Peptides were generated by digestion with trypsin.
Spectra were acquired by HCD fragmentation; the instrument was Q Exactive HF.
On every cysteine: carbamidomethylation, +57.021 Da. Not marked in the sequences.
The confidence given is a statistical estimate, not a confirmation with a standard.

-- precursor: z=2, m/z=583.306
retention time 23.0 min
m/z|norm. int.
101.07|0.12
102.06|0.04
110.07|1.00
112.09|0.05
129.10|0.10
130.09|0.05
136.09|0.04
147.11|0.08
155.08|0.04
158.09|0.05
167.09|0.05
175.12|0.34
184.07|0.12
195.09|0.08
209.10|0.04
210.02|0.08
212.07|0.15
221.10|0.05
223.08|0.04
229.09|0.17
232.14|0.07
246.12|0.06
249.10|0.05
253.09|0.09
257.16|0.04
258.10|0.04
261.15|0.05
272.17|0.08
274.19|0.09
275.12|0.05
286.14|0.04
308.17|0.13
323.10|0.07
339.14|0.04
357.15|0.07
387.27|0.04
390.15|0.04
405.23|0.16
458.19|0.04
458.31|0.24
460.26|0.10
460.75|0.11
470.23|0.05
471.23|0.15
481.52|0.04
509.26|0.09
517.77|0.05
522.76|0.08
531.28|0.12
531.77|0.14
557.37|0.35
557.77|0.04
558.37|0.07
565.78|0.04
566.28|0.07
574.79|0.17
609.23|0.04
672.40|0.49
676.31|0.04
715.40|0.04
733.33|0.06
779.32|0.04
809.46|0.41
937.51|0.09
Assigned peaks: 175.12 (y1); 274.19 (y2); 387.27 (y3); 458.31 (y4); 557.37 (y5); 672.40 (y6); 809.46 (y7); 405.23 (y7^2); 937.51 (y8); 229.09 (b2); 357.15 (b3); 609.23 (b5); 158.09 (y1-NH3); 257.16 (y2-NH3); 460.26 (y8-H2O^2); 460.75 (y8-NH3^2); 517.77 (y9-NH3^2); 212.07 (b2-NH3); 339.14 (b3-H2O); 574.79 (p-NH3^2); 253.09 (HD internal); 286.14 (DVA internal); 101.07 (immonium Q); 110.07 (immonium H); 112.09 (immonium R-NH3)
Call: NNQHDVAIVR 0.99
Intensity explained: 64%; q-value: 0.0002; Residues the ladder does not order: none